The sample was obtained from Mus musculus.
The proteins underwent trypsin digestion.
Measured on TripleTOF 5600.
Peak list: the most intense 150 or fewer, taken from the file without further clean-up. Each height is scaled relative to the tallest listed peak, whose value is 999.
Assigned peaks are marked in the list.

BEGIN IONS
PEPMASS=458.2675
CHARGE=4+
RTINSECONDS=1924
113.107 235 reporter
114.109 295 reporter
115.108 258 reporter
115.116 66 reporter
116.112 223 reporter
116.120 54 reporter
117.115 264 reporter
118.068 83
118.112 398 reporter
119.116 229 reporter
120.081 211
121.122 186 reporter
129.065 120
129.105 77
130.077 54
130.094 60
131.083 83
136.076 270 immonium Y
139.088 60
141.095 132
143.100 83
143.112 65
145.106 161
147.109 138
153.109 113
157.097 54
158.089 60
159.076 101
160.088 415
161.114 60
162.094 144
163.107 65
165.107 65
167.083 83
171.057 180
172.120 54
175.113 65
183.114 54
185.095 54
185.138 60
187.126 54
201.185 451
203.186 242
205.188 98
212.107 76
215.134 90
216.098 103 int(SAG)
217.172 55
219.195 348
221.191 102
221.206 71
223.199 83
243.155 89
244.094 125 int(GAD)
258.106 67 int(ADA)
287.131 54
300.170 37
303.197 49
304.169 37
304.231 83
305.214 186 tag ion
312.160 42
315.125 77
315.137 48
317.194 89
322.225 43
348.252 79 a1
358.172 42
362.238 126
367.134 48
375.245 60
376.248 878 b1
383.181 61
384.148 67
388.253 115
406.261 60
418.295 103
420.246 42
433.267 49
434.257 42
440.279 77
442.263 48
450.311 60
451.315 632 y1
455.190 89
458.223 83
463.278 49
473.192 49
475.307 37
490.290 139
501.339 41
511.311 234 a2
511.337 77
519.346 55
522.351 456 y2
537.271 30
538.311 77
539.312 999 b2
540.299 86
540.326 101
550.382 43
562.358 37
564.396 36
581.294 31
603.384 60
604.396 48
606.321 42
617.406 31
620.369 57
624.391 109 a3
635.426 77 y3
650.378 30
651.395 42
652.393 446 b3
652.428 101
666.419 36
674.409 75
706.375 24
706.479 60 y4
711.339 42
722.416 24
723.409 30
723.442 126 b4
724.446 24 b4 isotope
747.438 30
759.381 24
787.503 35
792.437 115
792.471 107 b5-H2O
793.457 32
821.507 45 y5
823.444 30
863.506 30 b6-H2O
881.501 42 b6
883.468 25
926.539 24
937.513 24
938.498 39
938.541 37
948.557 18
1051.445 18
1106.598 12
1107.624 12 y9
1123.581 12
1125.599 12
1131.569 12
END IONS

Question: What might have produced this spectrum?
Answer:
1. [iTRAQ8plex]-AYIASAGADALAK[iTRAQ8plex] - 99%